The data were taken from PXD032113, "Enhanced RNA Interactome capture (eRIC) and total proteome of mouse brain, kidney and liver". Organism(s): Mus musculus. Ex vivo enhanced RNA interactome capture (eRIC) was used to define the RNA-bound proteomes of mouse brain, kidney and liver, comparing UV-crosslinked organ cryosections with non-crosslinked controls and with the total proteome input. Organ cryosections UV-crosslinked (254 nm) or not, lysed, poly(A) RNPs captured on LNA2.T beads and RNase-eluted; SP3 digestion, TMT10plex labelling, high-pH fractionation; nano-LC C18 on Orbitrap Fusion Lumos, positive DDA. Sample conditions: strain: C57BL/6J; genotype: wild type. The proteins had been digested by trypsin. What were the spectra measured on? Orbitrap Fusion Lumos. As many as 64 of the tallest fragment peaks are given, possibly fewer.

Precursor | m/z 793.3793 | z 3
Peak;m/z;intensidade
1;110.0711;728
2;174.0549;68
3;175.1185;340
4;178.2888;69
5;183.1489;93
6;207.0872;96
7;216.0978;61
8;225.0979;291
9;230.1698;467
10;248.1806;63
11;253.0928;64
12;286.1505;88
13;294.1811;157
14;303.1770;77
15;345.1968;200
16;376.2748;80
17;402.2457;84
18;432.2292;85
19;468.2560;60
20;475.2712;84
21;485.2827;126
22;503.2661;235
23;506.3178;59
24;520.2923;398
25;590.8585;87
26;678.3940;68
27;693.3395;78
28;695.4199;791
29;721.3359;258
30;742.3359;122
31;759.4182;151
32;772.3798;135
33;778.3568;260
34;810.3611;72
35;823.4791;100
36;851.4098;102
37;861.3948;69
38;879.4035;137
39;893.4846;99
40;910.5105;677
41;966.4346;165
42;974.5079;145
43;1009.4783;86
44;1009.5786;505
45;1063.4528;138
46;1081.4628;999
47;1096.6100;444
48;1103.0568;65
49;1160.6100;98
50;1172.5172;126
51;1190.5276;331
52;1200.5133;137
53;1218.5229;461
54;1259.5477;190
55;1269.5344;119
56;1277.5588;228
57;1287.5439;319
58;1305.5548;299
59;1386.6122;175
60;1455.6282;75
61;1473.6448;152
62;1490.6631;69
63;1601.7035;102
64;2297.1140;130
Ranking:
1. [TMT6plex]-DSAW[Dioxidation]GTSDHSVSQPIM[Oxidation]VQR | uncertain
2. [TMT6plex]-DSAW[Dioxidation]GTSDHSVSQP[Oxidation]IMVQR | outside chance
The doubt is over which residue is modified.
Species: Mus musculus; Observed mass: 2377.116 Da
What each peak is (top candidate):
110.0711,imm(H)
175.1185,y1
207.0872,HS-H2O internal
216.0978,SQ internal
225.0979,HS internal
230.1698,tag ion
253.0928,DH internal
286.1505,y2-NH3
303.1770,y2
345.1968,b1
402.2457,y3
432.2292,b2
475.2712,a3
485.2827,y4-CH4SO
503.2661,b3
693.3395,a4
695.4199,y6-CH4SO
721.3359,b4
759.4182,y6
778.3568,b5
810.3611,b13^2
823.4791,y7-CH4SO
851.4098,a6
861.3948,b6-H2O
879.4035,b6
910.5105,y8-CH4SO
966.4346,b7
974.5079,y8
1009.5786,y9-CH4SO
1063.4528,b8-H2O
1081.4628,b8
1096.6100,y10-CH4SO
1160.6100,y10
1190.5276,a9
1200.5133,b9-H2O
1218.5229,b9
1277.5588,a10
1287.5439,b10-H2O
1305.5548,b10
1386.6122,b11-H2O
1473.6448,b12-H2O
1601.7035,b13-H2O